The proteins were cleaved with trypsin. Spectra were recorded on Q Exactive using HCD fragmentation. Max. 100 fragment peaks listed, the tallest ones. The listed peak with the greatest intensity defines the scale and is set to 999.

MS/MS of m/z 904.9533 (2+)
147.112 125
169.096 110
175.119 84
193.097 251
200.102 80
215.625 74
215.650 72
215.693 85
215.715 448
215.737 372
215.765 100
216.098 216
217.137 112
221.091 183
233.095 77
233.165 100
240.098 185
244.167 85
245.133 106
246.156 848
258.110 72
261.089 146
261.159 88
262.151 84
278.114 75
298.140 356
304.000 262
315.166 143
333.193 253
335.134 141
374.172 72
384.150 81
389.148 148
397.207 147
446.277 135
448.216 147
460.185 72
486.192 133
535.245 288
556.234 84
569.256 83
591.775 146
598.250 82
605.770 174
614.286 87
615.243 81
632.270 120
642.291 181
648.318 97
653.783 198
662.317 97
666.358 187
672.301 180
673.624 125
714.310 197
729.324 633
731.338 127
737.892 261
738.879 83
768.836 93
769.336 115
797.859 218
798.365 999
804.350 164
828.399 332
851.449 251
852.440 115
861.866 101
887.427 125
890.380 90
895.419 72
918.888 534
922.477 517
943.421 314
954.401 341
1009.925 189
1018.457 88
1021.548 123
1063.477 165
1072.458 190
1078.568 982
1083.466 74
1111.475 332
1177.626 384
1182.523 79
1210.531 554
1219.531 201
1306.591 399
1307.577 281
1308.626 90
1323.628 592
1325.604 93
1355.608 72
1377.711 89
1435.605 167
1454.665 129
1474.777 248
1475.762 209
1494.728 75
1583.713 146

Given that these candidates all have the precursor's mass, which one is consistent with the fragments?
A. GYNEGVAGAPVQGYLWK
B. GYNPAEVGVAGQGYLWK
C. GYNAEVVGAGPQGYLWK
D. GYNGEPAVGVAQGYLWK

B, which is GYNPAEVGVAGQGYLWK.

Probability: 99%
Peak labels: y1 (147.112), y2 (333.193), y3 (446.277), y5 (666.358), y7 (851.449), y8 (922.477), y9 (1021.548), y10 (1078.568), y11 (1177.626), y13 (1377.711), y14 (1474.777), y14(2+) (737.892), b2 (221.091), b3 (335.134), b6 (632.270), b7 (731.338), b9 (887.427), b5-NH3 (486.192), b6-NH3 (615.243), b7-NH3 (714.310), a2 (193.097), internal-PAE (298.140), internal-PAEV (397.207)
Probable second peptide in the scan: FLDEHPGGEEVLMEQAGGDATESFEDVGHSSDAR (4+, m/z 905.40): y1 (175.119), y2 (246.156), b2 (261.159), y4 (448.216), y5 (535.245), b5 (642.291), y7 (729.324), y8 (828.399), y9 (943.421), b10 (1111.475), b11 (1210.531), y11 (1219.531), b12 (1323.628), y13 (1435.605), b13 (1454.665), b14 (1583.713)